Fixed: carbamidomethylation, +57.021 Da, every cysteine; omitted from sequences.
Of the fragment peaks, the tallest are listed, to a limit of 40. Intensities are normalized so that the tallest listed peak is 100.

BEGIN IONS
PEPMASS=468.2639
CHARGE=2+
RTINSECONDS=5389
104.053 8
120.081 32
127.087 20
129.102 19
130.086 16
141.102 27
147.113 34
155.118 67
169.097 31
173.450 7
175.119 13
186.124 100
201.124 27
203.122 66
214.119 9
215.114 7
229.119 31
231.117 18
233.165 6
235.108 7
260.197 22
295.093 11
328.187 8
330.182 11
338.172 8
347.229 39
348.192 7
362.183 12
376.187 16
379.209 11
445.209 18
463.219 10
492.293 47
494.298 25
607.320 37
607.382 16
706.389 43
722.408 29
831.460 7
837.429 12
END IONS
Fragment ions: y1 = 147.113; y2 = 260.197; y3 = 347.229; y4 = 494.298; y5 = 607.382; y6 = 722.408; b2 = 214.119; y1-H2O = 129.102; y1-NH3 = 130.086; a2 = 186.124; int(VDL) = 328.187; int(LFS-H2O) = 330.182; int(LFS) = 348.192; int(DLF) = 376.187; int(DLFS) = 463.219; imm. F = 120.081
Best candidate: NVDLFSLK (prob. 0.99)
PTMs: none; Matched intensity: 42%; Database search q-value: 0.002; From protein: Phosphoribosylformylglycinamidine synthase (purL, D5RA32); Location: 895-902; Stretches of unproven order: N1-V2

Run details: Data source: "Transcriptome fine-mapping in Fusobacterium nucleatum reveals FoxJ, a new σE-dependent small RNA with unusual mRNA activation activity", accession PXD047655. Sample from Fusobacterium nucleatum subsp. nucleatum ATCC 23726. Experimental condition: strain: ATCC 23726; material: cells; genome: NZ_CP028109.1. Peptides were generated by digestion with trypsin. Run on Orbitrap Fusion, fragmented with HCD.